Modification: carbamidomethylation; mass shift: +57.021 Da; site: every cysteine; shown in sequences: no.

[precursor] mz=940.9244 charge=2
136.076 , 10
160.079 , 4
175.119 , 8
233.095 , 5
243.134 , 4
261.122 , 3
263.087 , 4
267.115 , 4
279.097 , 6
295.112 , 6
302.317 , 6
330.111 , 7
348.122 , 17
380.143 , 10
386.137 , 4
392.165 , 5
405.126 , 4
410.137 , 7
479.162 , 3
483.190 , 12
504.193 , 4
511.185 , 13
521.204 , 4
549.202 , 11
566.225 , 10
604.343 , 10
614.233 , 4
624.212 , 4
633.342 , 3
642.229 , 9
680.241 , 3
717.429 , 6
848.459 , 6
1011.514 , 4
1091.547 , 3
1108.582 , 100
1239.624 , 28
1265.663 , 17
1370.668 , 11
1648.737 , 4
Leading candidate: MTDYMMPYMISTLQR
Estimated probability: 99%
Modified residues: none
Chemical formula: C81H129N19O24S4
Theoretical neutral mass: 1879.8341 Da
Precursor error: +0.1 ppm
Species: Giardia duodenalis
Measured neutral mass: 1879.834 Da
Ions assigned:
136.076 , 10 <Imm-Y>
160.079 , 4 <?>
175.119 , 8 <y_1+>
233.095 , 5 <b_2+>
243.134 , 4 <?>
261.122 , 3 <int PY>
263.087 , 4 <int MM>
267.115 , 4 <int YM-CO>
279.097 , 6 <int DY>
295.112 , 6 <int YM>
302.317 , 6 <?>
330.111 , 7 <b_3-H2O+>
348.122 , 17 <b_3+>
380.143 , 10 <int TDY>
386.137 , 4 <?>
392.165 , 5 <int MPY>
405.126 , 4 <?>
410.137 , 7 <int DYM>
479.162 , 3 <?>
483.190 , 12 <a_4+>
504.193 , 4 <?>
511.185 , 13 <b_4+>
521.204 , 4 <?>
549.202 , 11 <?>
566.225 , 10 <?>
604.343 , 10 <y_5+>
614.233 , 4 <a_5+>
624.212 , 4 <b_5-H2O+>
633.342 , 3 <?>
642.229 , 9 <b_5+>
680.241 , 3 <?>
717.429 , 6 <y_6+>
848.459 , 6 <y_7+>
1011.514 , 4 <y_8+>
1091.547 , 3 <y_9-NH3+>
1108.582 , 100 <y_9+>
1239.624 , 28 <y_10+>
1265.663 , 17 <?>
1370.668 , 11 <y_11+>
1648.737 , 4 <y_13+>

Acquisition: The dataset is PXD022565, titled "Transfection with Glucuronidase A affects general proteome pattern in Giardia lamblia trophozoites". Biological source: Giardia duodenalis assemblage B. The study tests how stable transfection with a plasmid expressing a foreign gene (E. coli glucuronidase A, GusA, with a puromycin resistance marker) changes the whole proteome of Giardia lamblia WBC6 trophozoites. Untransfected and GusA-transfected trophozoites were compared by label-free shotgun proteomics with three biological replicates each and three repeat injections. Enzyme: trypsin. Recorded with HCD fragmentation (instrument: Q Exactive HF).